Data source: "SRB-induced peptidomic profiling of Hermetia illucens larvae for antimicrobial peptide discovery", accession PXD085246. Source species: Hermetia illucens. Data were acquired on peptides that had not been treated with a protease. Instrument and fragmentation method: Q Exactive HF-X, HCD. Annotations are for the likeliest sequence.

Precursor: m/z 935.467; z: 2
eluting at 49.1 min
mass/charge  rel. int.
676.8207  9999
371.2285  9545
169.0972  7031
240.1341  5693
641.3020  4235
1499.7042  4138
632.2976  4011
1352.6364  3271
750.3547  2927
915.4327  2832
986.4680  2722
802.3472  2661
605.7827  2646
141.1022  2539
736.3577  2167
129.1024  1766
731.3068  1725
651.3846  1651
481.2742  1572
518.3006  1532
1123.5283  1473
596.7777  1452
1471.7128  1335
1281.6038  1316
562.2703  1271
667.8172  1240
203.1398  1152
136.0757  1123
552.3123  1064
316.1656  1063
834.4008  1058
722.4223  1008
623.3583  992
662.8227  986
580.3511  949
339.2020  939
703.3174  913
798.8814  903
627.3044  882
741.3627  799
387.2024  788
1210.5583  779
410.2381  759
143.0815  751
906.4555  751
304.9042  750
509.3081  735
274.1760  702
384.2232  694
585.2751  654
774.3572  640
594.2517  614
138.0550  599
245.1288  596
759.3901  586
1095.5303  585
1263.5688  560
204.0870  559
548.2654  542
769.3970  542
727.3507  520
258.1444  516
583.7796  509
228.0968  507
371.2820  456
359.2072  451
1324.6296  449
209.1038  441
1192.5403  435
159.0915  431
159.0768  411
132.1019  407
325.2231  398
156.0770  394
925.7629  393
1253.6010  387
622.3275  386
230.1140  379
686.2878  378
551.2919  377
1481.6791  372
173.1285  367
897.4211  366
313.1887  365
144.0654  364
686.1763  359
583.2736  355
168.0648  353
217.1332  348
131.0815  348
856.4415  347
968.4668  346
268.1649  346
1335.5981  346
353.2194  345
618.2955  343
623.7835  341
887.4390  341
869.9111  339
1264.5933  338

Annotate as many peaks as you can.
203.1398,y2
274.1760,y3
371.2285,y4
518.3006,y5
159.0768,b2
594.2517,b6
731.3068,b7
802.3472,b8
915.4327,b9
986.4680,b10
1123.5283,b11
562.2703,b11 2+
1210.5583,b12
605.7827,b12 2+
1281.6038,b13
641.3020,b13 2+
1352.6364,b14
676.8207,b14 2+
1499.7042,b15
750.3547,b15 2+
798.8814,b16 2+
834.4008,b17 2+
353.2194,y4-H2O
228.0968,b3-H2O
897.4211,b9-H2O
968.4668,b10-H2O
1192.5403,b12-H2O
596.7777,b12-H2O 2+
632.2976,b13-H2O 2+
1335.5981,b14-NH3
667.8172,b14-H2O 2+
1481.6791,b15-H2O
131.0815,a2
703.3174,a7
774.3572,a8
887.4390,a9
1095.5303,a11
1253.6010,a13
1471.7128,a15
141.1022,int. PA-CO
143.0815,int. AA
169.0972,int. PA
209.1038,int. AH
217.1332,int. FP-CO
230.1140,int. SAA
245.1288,int. FP
316.1656,int. AFP
387.2024,int. AAFP
136.0757,imm(Y)

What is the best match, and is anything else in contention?
1. ASSYNAHAIAHSAAFPAIA (confidence 0.99)

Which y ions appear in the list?
y2, y3, y4 and y5.

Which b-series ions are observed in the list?
b2, b6, b7, b8, b9, b10, b11, b12, b13, b14, b15, b16 and b17.

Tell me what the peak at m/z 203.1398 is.
Ion: y2. m/z: 203.1398. Corresponds to the last 2 residues (IA), charge 1+.